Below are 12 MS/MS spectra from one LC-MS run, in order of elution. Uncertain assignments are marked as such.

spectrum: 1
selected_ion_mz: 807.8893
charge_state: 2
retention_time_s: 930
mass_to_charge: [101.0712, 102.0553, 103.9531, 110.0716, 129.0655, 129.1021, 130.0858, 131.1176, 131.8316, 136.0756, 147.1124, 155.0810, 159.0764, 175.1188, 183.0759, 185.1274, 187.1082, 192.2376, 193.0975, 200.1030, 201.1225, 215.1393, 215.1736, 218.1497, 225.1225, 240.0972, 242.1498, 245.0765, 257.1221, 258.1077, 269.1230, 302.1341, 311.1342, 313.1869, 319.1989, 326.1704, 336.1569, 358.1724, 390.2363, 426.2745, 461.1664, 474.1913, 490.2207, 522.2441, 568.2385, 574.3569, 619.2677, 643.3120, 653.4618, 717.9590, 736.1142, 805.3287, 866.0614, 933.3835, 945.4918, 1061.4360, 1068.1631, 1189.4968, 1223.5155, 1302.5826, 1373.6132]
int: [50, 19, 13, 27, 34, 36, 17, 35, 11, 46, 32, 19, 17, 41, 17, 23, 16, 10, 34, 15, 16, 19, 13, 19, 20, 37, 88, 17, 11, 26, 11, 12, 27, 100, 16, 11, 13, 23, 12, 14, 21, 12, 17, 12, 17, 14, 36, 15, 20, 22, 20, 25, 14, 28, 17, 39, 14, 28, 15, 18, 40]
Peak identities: nothing assigned
Candidate: not identified
Neutral mass: 1613.764 Da

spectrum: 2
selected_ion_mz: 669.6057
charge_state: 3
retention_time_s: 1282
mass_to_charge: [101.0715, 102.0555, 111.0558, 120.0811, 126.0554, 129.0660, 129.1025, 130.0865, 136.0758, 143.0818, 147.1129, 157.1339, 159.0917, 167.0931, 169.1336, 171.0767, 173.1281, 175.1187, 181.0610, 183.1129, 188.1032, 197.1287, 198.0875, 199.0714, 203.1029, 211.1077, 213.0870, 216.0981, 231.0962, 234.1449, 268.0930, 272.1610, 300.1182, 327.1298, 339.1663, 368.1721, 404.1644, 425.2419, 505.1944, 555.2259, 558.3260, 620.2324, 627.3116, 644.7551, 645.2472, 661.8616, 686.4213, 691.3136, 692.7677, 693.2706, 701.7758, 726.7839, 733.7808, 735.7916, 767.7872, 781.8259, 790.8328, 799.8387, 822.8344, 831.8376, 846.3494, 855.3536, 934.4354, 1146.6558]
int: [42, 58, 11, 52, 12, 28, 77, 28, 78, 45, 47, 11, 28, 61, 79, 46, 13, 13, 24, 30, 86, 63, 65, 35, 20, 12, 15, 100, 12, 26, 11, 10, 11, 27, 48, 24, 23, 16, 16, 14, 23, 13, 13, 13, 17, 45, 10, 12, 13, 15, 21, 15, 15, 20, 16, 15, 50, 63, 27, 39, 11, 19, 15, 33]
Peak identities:
y1 +K 147.11
y2 +S 234.14
y5 +FM(+15.99)Y 691.31
y12^2+ 733.78
y14^2+ +PV 831.84
b2 +NT 216.10
y1-H2O 129.10
y1-NH3 130.09
y5-CH4SO 627.31
y8-CH4SO 934.44
y12-CH4SO^2+ 701.78
y14-CH4SO^2+ 799.84
y14-H2O^2+ 822.83
b2-H2O 198.09
b2-NH3 199.07
b3-H2O 327.13
a2 188.10
imm E 102.06
imm F 120.08
imm Y 136.08
Candidate: NTEPVLDSDGSYFM(+15.99)YSK + a calcium ion in place of two protons (+37.947 Da) (site open) - 40% / anything else - 60%
Neutral mass: 2005.795 Da

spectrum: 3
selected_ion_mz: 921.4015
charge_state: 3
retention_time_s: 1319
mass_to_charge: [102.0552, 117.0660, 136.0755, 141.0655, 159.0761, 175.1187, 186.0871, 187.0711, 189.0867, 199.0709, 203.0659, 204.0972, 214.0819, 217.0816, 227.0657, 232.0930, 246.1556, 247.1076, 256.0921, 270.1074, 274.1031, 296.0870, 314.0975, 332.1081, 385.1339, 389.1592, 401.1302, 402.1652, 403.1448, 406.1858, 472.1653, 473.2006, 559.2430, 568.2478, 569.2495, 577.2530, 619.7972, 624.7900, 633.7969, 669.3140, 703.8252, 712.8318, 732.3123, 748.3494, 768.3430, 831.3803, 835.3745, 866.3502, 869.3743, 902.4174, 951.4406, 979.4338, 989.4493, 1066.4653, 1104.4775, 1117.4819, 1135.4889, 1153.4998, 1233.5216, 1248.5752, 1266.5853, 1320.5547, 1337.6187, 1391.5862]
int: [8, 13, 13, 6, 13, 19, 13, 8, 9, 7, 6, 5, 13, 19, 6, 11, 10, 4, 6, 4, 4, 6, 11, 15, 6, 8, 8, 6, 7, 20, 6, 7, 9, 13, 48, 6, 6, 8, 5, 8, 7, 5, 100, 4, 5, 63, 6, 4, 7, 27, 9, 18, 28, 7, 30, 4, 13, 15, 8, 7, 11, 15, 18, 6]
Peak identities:
y1 +R 175.12
y2 +A 246.16
y3 +C(+57.02) 406.19
y4 +Y 569.25
y5 +Y 732.31
y6 +V 831.38
y7 +A 902.42
y8 +S 989.45
y9 +D 1104.48
y10 +E 1233.52
y11 +S 1320.55
b2 +(+57.02)-SS 232.09
y3-NH3 389.16
b2-H2O 214.08
b4-H2O 402.17
b5-H2O 473.20
a1 117.07
a2 204.10
SA-H2O internal 141.07
SA internal 159.08
ST internal 189.09
SE-H2O internal 199.07
DS internal 203.07
SE internal 217.08
DSA-H2O internal 256.09
DSA internal 274.10
SED-H2O internal 314.10
SED internal 332.11
EDSA internal 403.14
imm E 102.06
imm Y 136.08
Candidate: (+57.02)-SSSTAYMELNSLTSEDSAVYYC(+57.02)AR - 70% / anything else - 30%
Neutral mass: 2761.183 Da

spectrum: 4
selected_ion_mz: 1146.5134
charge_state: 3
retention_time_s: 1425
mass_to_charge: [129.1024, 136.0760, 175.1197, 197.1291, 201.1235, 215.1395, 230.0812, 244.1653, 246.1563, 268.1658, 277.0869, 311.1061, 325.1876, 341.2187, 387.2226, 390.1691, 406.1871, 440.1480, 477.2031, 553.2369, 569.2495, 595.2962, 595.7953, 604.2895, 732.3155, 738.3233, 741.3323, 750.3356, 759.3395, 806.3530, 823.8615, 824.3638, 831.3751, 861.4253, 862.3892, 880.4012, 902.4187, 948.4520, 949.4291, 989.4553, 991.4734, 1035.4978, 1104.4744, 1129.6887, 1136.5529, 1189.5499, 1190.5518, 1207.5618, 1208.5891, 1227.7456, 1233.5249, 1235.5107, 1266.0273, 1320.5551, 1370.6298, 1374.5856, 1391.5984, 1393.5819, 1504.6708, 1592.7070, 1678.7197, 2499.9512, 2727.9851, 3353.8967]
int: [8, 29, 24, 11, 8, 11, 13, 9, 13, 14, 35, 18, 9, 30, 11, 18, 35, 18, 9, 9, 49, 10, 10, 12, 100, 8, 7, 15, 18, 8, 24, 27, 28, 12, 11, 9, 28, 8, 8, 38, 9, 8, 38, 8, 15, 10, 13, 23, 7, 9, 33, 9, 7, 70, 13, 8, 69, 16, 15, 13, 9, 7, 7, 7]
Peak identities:
y1 +R 175.12
y2 +A 246.16
y3 +C(+57.02) 406.19
y4 +Y 569.25
y5 +Y 732.32
y6 +V 831.38
y7 +A 902.42
y8 +S 989.46
y9 +D 1104.47
y10 +E 1233.52
y11 +S 1320.56
b4 387.22
b8 861.43
b9 +S 948.45
b10 +S 1035.50
b11 +T 1136.55
b12 +A 1207.56
b12^2+ 604.29
b13 +Y 1370.63
y13-NH3^2+ 759.34
b3-H2O 268.17
b12-H2O 1189.55
b12-NH3 1190.55
b12-H2O^2+ 595.30
TL-H2O internal 197.13
LS internal 201.12
TL internal 215.14
imm Y 136.08
b12-H2O^2+ M+1 595.80
Candidate: ATLTSDK(+57.02)SSSTAYMDLSSLTSEDSAVYYC(+57.02)AR - 40% / ATLTSD(+57.02)KSSSTAYMDLSSLTSEDSAVYYC(+57.02)AR - 30% / anything else - 30%
Positional isomers that this scan does not fully resolve.
Neutral mass: 3436.518 Da

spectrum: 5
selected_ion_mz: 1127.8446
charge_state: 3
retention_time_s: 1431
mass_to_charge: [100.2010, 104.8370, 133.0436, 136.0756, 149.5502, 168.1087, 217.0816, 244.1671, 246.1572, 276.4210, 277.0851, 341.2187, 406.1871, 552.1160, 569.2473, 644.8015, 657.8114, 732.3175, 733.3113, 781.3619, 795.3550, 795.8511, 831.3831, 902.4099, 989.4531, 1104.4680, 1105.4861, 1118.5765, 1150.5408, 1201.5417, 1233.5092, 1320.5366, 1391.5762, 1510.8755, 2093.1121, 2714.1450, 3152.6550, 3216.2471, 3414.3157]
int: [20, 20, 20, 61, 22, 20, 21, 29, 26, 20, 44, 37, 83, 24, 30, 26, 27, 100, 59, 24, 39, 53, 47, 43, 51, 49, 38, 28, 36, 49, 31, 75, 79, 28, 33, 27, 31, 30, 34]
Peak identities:
y2 +AR 246.16
y3 +C(+57.02) 406.19
y4 +Y 569.25
y5 +Y 732.32
y6 +V 831.38
y7 +A 902.41
y8 +S 989.45
y9 +D 1104.47
y10 +E 1233.51
y11 +S 1320.54
b12 1150.54
SE internal 217.08
imm C(cam) 133.04
imm Y 136.08
Candidate: ATLTSDKSSSTAYMDLSSLTSEDSAVYYC(+57.02)AR selected as M+1 - 75% / ATLTVDTSSSSAYM(+15.99)QLSSLTSEDSAVYYC(+57.02)AR selected as M+1 - 10%
More than one sequence is compatible with the scan.
Neutral mass: 3380.512 Da (M+1 peak)

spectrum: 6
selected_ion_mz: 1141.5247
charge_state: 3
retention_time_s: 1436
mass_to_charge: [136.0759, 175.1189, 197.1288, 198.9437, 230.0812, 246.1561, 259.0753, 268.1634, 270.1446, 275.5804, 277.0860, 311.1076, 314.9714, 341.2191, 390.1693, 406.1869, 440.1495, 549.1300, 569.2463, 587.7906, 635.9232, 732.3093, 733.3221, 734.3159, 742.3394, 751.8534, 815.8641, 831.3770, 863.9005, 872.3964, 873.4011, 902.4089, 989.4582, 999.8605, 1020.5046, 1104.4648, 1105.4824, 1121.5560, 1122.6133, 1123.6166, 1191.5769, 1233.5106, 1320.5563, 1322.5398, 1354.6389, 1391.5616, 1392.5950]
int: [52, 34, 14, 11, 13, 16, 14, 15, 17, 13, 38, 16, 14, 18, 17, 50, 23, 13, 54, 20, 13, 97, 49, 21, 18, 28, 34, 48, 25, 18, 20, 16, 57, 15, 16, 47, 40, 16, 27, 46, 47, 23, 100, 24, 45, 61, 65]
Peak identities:
y1 +R 175.12
y2 +A 246.16
y3 +C(+57.02) 406.19
y4 +Y 569.25
y5 +Y 732.31
y6 +V 831.38
y7 +A 902.41
y8 +S 989.46
y9 +D 1104.46
y10 +E 1233.51
y11 +S 1320.56
b3-H2O 268.16
imm Y 136.08
Candidate: ATLTVDKSSSATYM(+15.99)QLSTPTSEDSAVYYC(+57.02)AR selected as M+3 - 50% / ATLTVDKSSSATYM(+15.99)Q(+0.98)LSTPTSEDSAVYYC(+57.02)AR selected as M+2 - 25% / ATLTVDKSSSTAYM(+15.99)QLSSLTSEDSAVYYC(+57.02)AR selected as M+1 - 10% / anything else - 15%
Neutral mass: 3421.552 Da (M+3 peak)

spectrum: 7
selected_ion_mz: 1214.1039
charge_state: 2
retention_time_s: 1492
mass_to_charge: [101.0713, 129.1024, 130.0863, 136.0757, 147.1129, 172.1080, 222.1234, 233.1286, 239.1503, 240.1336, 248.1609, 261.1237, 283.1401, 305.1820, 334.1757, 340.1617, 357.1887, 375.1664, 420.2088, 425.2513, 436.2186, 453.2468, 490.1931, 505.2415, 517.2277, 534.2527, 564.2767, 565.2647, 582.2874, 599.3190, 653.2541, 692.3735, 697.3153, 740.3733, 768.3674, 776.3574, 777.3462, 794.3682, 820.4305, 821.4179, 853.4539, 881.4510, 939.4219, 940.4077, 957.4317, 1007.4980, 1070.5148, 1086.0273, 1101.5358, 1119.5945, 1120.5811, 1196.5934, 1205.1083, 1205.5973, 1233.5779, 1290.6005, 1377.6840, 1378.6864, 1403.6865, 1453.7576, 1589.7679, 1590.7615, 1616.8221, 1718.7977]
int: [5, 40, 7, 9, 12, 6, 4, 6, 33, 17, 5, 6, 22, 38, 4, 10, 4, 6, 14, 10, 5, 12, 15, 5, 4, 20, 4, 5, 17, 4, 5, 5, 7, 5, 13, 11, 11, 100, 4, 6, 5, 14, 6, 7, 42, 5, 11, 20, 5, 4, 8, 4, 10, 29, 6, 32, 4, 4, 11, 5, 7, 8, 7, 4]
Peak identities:
y1 +K 147.11
y2 +T 248.16
y3 +G 305.18
y4 +D 420.21
y5 +N 534.25
y6 +Y 697.32
y7 +P 794.37
y8 +Y 957.43
y9 +I 1070.51
y10 +Y 1233.58
y11 +G 1290.60
y12 +I 1403.69
y13 +W 1589.77
y14 +E 1718.80
y19^2+ 1086.03
y1-H2O 129.10
y1-NH3 130.09
y5-NH3 517.23
y7-H2O 776.36
y7-NH3 777.35
y8-H2O 939.42
y8-NH3 940.41
b2-H2O 239.15
b2-NH3 240.13
b7-NH3 692.37
b8-H2O 820.43
b8-NH3 821.42
b9-NH3 1007.50
b10-H2O 1119.59
b10-NH3 1120.58
b13-NH3 1453.76
b14-NH3 1616.82
a1 101.07
parent-H2O^2+ 1205.11
parent-NH3^2+ 1205.60
YP-CO internal 233.13
YP internal 261.12
PGQ internal 283.14
IGY internal 334.18
PGQG internal 340.16
PYN internal 375.17
PGQGL internal 453.25
PYND internal 490.19
PGQGLE internal 582.29
imm Y 136.08
y13 M+1 1590.76
Candidate: QKPGQGLEWIGYIYPYNDGTK - 75% / anything else - 25%
Neutral mass: 2426.193 Da

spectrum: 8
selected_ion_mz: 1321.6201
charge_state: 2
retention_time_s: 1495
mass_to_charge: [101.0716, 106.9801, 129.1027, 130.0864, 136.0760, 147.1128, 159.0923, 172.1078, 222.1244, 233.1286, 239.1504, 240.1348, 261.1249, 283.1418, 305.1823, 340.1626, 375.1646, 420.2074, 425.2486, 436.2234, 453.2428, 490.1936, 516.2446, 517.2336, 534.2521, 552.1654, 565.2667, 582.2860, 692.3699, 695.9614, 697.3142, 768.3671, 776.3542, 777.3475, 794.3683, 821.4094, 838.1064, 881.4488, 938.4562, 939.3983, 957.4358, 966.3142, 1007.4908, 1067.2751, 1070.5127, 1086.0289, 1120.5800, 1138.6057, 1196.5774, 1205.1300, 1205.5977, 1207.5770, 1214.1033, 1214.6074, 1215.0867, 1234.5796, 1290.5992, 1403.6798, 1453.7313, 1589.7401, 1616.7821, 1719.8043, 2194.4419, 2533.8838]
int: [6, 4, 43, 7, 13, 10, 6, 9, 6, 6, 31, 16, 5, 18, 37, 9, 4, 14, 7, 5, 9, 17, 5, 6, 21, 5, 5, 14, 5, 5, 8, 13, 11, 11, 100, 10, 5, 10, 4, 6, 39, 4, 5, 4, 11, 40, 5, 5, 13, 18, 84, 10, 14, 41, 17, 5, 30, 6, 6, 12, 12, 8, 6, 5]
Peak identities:
y1 +K 147.11
b3 +PGQ 283.14
b4 +G 340.16
b5 +L 453.24
b6 +E 582.29
b7 +W 768.37
b8 +I 881.45
b9 +G 938.46
b11 +YI 1214.61
y1-H2O 129.10
y1-NH3 130.09
b5-NH3 436.22
b6-NH3 565.27
a5 425.25
imm Q 101.07
imm Y 136.08
imm W 159.09
Candidate: PGQGLEWIGYINPNTAYTDYNQK - 80% / anything else - 20%
Neutral mass: 2641.226 Da

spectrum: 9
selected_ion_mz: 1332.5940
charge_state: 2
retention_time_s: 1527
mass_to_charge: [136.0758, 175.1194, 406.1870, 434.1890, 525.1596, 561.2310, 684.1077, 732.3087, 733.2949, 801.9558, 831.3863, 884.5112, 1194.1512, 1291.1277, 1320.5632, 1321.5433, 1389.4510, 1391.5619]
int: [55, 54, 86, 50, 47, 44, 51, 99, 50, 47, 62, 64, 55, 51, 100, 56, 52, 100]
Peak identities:
y1 +R 175.12
y3 +C(+57.02)A 406.19
y5 +YY 732.31
y6 +V 831.39
y11 1320.56
y12 +A 1391.56
b5 434.19
imm Y 136.08
Candidate: SSSTAYM(+15.99)QLSSLASEDSAVYYC(+57.02)AR selected as M+1 - 75% / anything else - 25%
Neutral mass: 2663.173 Da (M+1 peak)

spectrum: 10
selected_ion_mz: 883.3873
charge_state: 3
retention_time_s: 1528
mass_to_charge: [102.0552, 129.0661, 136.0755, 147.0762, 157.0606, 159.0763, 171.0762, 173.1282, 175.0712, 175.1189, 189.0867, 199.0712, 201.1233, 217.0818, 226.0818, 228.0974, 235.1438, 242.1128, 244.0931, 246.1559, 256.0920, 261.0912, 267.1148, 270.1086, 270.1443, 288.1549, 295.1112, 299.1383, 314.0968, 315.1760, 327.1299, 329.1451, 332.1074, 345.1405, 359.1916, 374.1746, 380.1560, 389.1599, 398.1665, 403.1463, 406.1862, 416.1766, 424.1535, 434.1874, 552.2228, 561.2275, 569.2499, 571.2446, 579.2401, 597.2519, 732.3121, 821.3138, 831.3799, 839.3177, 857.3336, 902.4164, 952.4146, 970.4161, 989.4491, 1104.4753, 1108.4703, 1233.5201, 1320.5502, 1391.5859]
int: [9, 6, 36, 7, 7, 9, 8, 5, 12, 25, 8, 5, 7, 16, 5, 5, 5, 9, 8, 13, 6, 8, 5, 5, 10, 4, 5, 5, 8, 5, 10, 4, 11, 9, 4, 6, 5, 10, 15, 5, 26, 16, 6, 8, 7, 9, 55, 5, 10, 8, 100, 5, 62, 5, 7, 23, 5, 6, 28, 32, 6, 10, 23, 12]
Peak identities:
y1 +R 175.12
y2 +A 246.16
y3 +C(+57.02) 406.19
y4 +Y 569.25
y5 +Y 732.31
y6 +V 831.38
y7 +A 902.42
y8 +S 989.45
y9 +D 1104.48
y10 +E 1233.52
y11 +S 1320.55
y12 +A 1391.59
b2 +SS 175.07
b5 +STA 434.19
b6 +Y 597.25
b8 +MQ(+0.98) 857.33
b9 +L 970.42
y3-NH3 389.16
y4-NH3 552.22
b2-H2O 157.06
b3-H2O 244.09
b4-H2O 345.14
b5-H2O 416.18
b6-H2O 579.24
b8-H2O 839.32
b9-H2O 952.41
a2 147.08
AS internal 159.08
ST-H2O internal 171.08
LS-CO internal 173.13
ST internal 189.09
SE-H2O internal 199.07
LS internal 201.12
SE internal 217.08
MQ(+0.98) internal 261.09
YM-CO internal 267.11
LSS-H2O internal 270.14
LSS internal 288.15
YM internal 295.11
SED-H2O internal 314.10
SED internal 332.11
SSLA internal 359.19
MQ(+0.98)L internal 374.17
ASED internal 403.15
YMQ(+0.98) internal 424.15
imm E 102.06
imm Y 136.08
Candidate: SSSTAYMQ(+0.98)LSSLASEDSAVYYC(+57.02)AR - 90%
Modifications: deamidation on Q8 and carbamidomethylation on C22
Elemental formula: C111H170N28O43S2
Matched intensity: 87%
Neutral mass: 2647.140 Da
Order taken from the database: S3-A5, M7-Q8, S10-L12

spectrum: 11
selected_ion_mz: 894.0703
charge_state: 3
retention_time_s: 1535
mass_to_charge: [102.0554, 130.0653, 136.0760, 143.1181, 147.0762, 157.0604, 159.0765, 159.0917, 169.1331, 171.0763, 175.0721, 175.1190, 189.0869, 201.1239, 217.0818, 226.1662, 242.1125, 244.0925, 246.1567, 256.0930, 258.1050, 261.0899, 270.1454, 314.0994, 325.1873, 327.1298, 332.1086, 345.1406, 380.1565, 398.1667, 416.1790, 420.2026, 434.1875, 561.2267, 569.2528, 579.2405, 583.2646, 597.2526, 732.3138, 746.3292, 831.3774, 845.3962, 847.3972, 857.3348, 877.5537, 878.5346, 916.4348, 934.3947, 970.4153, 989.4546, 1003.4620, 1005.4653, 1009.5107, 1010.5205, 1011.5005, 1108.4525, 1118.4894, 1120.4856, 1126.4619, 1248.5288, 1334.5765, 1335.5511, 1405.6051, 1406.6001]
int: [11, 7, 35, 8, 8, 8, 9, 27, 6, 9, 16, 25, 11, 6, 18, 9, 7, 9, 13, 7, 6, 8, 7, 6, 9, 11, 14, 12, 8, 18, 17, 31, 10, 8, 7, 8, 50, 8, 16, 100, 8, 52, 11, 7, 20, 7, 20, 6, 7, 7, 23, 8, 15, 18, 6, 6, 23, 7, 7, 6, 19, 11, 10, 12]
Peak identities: nothing assigned
Candidate: unknown
Neutral mass: 2679.189 Da

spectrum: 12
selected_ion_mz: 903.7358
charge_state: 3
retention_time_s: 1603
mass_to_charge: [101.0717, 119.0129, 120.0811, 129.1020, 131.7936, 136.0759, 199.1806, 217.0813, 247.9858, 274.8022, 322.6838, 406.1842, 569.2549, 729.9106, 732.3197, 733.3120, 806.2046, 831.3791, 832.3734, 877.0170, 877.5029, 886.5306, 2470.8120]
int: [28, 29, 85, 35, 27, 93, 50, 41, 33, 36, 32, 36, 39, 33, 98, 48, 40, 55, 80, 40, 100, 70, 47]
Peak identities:
y3 +C(+57.02)AR 406.18
y4 +Y 569.25
y5 +Y 732.32
y6 +V 831.38
imm Q 101.07
imm Y 136.08
Candidate: SSTTAYM(+15.99)QLSSLTSEDSAVYYC(+57.02)AR selected as M+2 - 45% / SSSTTYM(+15.99)QLASLTSEDSAVYYC(+57.02)AR selected as M+2 - 10% / anything else - 45%
More than one sequence is compatible with the scan.
Neutral mass: 2708.186 Da (M+2 peak)

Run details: Digestion of the proteins employed trypsin. Acquisition: HCD on Q Exactive HF.